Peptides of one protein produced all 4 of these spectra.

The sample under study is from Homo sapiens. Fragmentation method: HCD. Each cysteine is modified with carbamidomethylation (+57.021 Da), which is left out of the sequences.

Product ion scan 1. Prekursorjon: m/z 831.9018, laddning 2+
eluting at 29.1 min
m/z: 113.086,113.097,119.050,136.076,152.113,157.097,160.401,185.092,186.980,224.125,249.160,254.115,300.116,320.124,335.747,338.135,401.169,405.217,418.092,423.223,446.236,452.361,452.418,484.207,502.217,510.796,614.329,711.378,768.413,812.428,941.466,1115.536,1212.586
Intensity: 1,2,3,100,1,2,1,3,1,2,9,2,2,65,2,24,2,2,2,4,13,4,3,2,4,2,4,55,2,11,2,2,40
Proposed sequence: SSYIPSSETPPAPSSR
ID confidence: firm, 99%
Ions assigned: Imm-Y at 136.076, internal PS-CO at 157.097, internal PS at 185.092, b3-H2O at 320.124, b3 at 338.135, internal PSSE at 401.169, y4 at 446.236, internal PSSET at 502.217, y6 at 614.329, y7 at 711.378, y8 at 812.428, y9 at 941.466, y11 at 1115.536, y12 at 1212.586

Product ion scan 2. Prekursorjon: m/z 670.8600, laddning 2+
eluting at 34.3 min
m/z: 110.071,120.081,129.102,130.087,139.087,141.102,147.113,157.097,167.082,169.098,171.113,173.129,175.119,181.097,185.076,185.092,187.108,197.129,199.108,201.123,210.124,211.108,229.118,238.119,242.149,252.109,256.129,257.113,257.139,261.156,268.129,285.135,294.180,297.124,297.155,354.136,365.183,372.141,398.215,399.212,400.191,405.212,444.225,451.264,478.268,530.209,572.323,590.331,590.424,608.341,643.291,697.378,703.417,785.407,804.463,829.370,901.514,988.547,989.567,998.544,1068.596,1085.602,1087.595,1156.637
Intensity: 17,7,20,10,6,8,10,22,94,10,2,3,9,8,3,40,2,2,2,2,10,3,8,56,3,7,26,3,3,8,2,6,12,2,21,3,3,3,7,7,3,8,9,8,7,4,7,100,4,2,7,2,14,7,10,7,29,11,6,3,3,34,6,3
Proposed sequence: PSAPSPTLPAQFK
ID confidence: good, 90%
Ions assigned: Imm-F at 120.081, y1-H2O at 129.102, y1-NH3 at 130.087, internal AP-CO at 141.102, y1 at 147.113, a2 at 157.097, b2-H2O at 167.082, internal AP at 169.098, internal PT-CO at 171.113, internal PT-H2O at 181.097, b2 at 185.092, internal PT at 199.108, b3-H2O at 238.119, b3 at 256.129, y2 at 294.180, internal PAQ at 297.155, y3-NH3 at 405.212, internal PAQF at 444.225, y8++ at 451.264, y5 at 590.331, internal PTLPAQ at 608.341, y6 at 703.417, y7 at 804.463, y8 at 901.514, y9 at 988.547, y10 at 1085.602, y11 at 1156.637

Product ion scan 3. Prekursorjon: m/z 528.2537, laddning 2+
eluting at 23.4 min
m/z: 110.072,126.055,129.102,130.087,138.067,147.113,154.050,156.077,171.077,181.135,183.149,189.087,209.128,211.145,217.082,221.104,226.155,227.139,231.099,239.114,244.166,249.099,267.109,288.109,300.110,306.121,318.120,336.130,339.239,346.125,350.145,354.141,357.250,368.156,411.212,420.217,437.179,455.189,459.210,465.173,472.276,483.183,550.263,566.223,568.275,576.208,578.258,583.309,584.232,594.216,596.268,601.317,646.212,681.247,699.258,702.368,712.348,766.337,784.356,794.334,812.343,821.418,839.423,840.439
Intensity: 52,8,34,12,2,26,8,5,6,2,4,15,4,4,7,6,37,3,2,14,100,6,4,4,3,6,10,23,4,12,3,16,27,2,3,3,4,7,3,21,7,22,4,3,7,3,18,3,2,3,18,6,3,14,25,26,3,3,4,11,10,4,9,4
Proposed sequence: SEHTEDLPK
ID confidence: firm, 99%
Ions assigned: Imm-H at 110.072, y1-H2O at 129.102, y1-NH3 at 130.087, y1 at 147.113, internal LP-CO at 183.149, a2 at 189.087, internal LP at 211.145, b2 at 217.082, internal HT-H2O at 221.104, y2-H2O at 226.155, y2-NH3 at 227.139, internal TE at 231.099, internal HT at 239.114, y2 at 244.166, internal EH-H2O at 249.099, internal EH at 267.109, b3-H2O at 336.130, y3-H2O at 339.239, internal TED at 346.125, internal EHT-H2O at 350.145, b3 at 354.141, y3 at 357.250, internal EHT at 368.156, y7-H2O++ at 411.212, y7++ at 420.217, b4-H2O at 437.179, b4 at 455.189, internal TEDL at 459.210, y4 at 472.276, internal HTED at 483.183, b5-H2O at 566.223, y5-H2O at 583.309, b5 at 584.232, y5 at 601.317, b6-H2O at 681.247, b6 at 699.258, y6 at 702.368, b7-H2O at 794.334, b7 at 812.343, y7-H2O at 821.418, y7 at 839.423

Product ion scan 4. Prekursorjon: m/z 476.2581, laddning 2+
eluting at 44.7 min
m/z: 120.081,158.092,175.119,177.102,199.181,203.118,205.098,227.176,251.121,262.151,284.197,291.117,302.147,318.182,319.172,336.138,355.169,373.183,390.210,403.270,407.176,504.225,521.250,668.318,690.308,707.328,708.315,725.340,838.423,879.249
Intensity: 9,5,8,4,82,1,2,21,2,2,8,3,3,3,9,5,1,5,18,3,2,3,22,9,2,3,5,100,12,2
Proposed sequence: ILGFMAGSR
ID confidence: firm, 99%
Ions assigned: Imm-F at 120.081, y1-NH3 at 158.092, y1 at 175.119, internal GF-CO at 177.102, a2 at 199.181, internal GF at 205.098, b2 at 227.176, y2 at 262.151, b3 at 284.197, y3-NH3 at 302.147, internal LGF at 318.182, y3 at 319.172, internal GFM at 336.138, y4-NH3 at 373.183, y4 at 390.210, internal GFMA at 407.176, y5-NH3 at 504.225, y5 at 521.250, y6 at 668.318, y7-H2O at 707.328, y7-NH3 at 708.315, y7 at 725.340, y8 at 838.423

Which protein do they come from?
Negative elongation factor A (NELFA, Q9H3P2).

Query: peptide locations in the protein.
SSYIPSSETPPAPSSR (335-350), PSAPSPTLPAQFK (359-371), ILGFMAGSR (459-467), SEHTEDLPK (483-491).

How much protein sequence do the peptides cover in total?
Coverage by residue: 47 of 528 (9%).